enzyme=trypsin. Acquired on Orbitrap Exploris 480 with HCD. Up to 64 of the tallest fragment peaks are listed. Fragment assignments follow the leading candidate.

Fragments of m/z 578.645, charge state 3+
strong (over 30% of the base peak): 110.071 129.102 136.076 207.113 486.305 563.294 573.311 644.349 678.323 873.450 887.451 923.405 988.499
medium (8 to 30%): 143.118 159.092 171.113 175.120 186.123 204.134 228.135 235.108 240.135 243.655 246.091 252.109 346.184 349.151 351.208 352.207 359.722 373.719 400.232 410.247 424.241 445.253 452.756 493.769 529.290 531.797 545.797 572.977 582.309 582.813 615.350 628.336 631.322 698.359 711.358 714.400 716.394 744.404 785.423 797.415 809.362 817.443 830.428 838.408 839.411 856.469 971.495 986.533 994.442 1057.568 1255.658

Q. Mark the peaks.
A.
175.120 → y1 +R
346.184 → y3 +NG
445.253 → y4 +V
573.311 → y5 +Q
644.349 → y6 +A
830.428 → y7 +W
887.451 → y8 +G
988.499 → y9 +T
1255.658 → y12 +PGI
628.336 → y12²⁺
252.109 → b2 +HN
373.719 → b7²⁺
424.241 → b8²⁺ +T
452.756 → b9²⁺ +G
545.797 → b10²⁺ +W
572.977 → parent-NH3³⁺
110.071 → imm H
159.092 → imm W

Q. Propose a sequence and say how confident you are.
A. HNVKPGITGWAQVNGR
Probability: 0.99
Another precursor seems to contribute: EKQGATVHVVNVGTATTEPTIR, 4+, precursor 577.81. Ions: y4 486.305, y5 615.350, y6 716.394, y7 817.443